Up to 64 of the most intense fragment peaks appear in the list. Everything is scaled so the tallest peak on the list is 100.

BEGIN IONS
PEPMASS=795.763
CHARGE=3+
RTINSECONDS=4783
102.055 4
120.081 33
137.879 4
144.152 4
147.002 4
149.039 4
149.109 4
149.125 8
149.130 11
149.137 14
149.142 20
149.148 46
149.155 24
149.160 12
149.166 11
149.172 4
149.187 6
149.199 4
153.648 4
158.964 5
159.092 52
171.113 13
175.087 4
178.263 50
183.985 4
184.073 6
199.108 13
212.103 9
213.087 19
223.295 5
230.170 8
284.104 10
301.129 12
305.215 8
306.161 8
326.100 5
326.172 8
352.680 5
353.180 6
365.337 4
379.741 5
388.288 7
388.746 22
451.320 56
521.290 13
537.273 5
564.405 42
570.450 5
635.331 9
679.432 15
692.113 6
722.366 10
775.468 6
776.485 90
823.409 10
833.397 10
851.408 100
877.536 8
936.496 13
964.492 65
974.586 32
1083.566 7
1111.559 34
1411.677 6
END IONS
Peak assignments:
ion	m/z
y1 +K[TMTpro]	451.320
y2 +I	564.405
y3 +D	679.432
y4 +P	776.485
y4²⁺	388.746
y5 +T	877.536
y6 +P	974.586
b2 +[TMTpro]-TD	521.290
b3 +N	635.331
b4 +S	722.366
b5 +E	851.408
b6 +I	964.492
b7 +F	1111.559
b9 +WN	1411.677
y4-H2O²⁺	379.741
b5-H2O	833.397
a5	823.409
a6	936.496
a7	1083.566
int PT-CO	171.113
int PT	199.108
int NP	212.103
int PD	213.087
int WN	301.129
int PDI	326.172
Imm-E	102.055
Imm-F	120.081
Imm-W	159.092
tag ion	305.215
Rank 1: [TMTpro]-TDNSEIFWNPTPDIK[TMTpro]
Reliability: 90%
Other candidates: none
Modified residues: a TMTpro tag on the N-terminus and a TMTpro tag on K15 | Formula: C96[13C]14H167N21[15N]4O33 | Monoisotopic mass: 2384.2509 Da | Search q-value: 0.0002 | Protein's organism: Mus musculus | Order not shown by the fragments: T1-D2, W8-N9

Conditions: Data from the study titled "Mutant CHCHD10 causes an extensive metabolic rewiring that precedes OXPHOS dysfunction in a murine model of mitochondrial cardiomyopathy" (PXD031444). The sample comes from Mus musculus. The sample: material: heart. Protease: trypsin. The instrument in this experiment was Orbitrap Fusion Lumos; ions were fragmented by HCD.